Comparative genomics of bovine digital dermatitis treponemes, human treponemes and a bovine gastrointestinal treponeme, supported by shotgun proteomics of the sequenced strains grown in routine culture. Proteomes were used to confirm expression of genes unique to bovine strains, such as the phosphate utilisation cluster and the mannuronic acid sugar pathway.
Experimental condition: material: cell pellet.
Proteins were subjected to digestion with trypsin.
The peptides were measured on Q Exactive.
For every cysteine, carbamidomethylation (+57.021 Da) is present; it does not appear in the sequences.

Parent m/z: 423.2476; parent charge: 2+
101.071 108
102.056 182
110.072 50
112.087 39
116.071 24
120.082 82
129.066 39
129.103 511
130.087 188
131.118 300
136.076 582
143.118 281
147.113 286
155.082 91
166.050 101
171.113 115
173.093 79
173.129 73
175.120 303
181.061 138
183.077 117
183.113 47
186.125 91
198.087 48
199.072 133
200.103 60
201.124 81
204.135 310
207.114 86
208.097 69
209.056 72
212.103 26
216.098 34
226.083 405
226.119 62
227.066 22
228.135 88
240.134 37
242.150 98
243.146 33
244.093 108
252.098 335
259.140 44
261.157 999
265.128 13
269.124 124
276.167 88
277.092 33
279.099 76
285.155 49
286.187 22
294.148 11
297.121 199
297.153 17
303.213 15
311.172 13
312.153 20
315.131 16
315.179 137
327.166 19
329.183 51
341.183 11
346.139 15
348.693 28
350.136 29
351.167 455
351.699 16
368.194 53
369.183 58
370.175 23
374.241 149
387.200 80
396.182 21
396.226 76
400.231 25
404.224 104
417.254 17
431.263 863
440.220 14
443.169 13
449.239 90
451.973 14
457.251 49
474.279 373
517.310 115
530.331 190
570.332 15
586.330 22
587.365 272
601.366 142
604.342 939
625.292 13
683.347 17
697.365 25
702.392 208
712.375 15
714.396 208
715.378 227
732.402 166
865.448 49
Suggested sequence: LQSLQTR
Match probability: 99%
Lower-ranked matches: none
PTMs: none
Theoretical neutral mass: 844.4767 Da
Precursor mass error: +4.7 ppm
Cleavages seen: 6 of 6
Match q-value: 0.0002
Precursor neutral mass: 844.481 Da
Order taken from the database: none
Matched peaks: y5 = 604.342, y1 = 175.120, y6-NH3 = 715.378, y6-H2O = 714.396, y6 = 732.402, y4 = 517.310, Q immonium = 101.071, y3 = 404.224, b2 = 242.150, y2 = 276.167, y3-NH3 = 387.200, b3 = 329.183, y2-NH3 = 259.140, R-NH3 immonium = 112.087, y5-H2O = 586.330, b3-NH3 = 312.153, b5 = 570.332, b3-H2O = 311.172
Probable second peptide in the scan: ENAVGIGGK/2 at m/z 422.73, with y1 = 147.113, y2 = 204.135, b2 = 244.093, y3 = 261.157, b3 = 315.131, y4 = 374.241, y5 = 431.263, y6 = 530.331, y7 = 601.366